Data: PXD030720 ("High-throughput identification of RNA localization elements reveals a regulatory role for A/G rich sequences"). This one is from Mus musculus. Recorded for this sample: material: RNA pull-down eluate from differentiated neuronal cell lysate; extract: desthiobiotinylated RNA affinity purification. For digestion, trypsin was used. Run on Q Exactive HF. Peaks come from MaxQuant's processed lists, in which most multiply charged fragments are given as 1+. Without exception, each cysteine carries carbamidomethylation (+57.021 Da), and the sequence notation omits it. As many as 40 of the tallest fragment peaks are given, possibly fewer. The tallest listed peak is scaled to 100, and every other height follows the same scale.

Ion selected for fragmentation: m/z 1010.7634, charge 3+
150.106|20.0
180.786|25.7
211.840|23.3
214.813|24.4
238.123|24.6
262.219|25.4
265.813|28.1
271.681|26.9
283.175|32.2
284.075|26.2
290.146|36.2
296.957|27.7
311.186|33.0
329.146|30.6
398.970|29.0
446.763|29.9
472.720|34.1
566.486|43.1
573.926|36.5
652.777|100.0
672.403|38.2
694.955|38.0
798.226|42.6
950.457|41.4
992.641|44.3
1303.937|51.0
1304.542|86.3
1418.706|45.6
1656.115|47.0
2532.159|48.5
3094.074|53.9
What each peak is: 652.777 (y11²⁺), 1304.542 (y11), 290.146 (y2), 329.146 (b4)
Top candidate: [Acetyl]-ATGGGPFEEVMHDQDLPNWSNDSVDDR 60%
Measured neutral mass: 3029.268 Da